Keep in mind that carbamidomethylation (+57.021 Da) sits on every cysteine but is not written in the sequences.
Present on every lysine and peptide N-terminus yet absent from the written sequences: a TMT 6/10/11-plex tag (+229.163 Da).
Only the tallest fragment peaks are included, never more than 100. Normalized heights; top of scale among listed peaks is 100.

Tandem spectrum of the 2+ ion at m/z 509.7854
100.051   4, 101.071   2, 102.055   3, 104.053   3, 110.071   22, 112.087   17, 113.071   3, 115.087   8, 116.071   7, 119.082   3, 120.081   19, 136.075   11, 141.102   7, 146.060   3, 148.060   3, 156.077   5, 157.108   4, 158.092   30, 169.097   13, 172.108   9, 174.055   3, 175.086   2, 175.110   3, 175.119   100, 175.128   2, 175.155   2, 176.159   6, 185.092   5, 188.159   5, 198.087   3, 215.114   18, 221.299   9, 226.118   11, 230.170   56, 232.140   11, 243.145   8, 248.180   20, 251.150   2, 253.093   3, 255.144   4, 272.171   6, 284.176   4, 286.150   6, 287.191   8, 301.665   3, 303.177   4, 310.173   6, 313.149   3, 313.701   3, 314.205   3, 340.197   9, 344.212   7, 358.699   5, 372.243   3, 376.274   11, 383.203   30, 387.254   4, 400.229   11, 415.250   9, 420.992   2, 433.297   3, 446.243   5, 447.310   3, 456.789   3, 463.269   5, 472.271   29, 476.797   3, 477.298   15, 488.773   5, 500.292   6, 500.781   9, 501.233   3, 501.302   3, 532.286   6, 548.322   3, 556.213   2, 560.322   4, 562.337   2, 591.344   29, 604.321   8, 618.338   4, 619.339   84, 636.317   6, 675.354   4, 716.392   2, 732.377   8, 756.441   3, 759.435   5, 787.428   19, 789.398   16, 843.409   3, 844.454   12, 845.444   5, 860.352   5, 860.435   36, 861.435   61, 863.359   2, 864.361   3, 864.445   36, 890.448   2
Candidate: GGAGFPAGR (0.99)
Molecular formula: C42[13C]4H72N13[15N]O12; Precursor error: +0.4 ppm; Bonds covered: 8 of 8; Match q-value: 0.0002; Protein: NADH-quinone oxidoreductase subunit F (DQK91_11055, A0A6P1ZG62); Residues: 56-64; Protein's organism: Oceanidesulfovibrio marinus; Neutral mass: 1017.556 Da; Residues the ladder does not order: none
Fragment ions:
112.087: imm. R-NH3
120.081: imm. F
141.102: int(PA-CO)
157.108: y1-H2O
158.092: y1-NH3
169.097: int(PA)
175.119: y1
215.114: y2-NH3
226.118: int(PAG)
230.170: intact tag
232.140: y2
286.150: y3-NH3
287.191: b1
303.177: y3
344.212: b2
383.203: y4-NH3
387.254: a3
400.229: y4
415.250: b3
472.271: b4
500.781: parent-H2O 2+
591.344: a5
604.321: y6
619.339: b5
675.354: y7
716.392: b6
732.377: y8
759.435: a7
787.428: b7
844.454: b8

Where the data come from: The material is from Oceanidesulfovibrio marinus. Sample details: run type: fraction series; strain: CS1; material: cells. Digestion: trypsin. The peptide ions were fragmented by HCD; the mass spectrometer was Q Exactive Plus.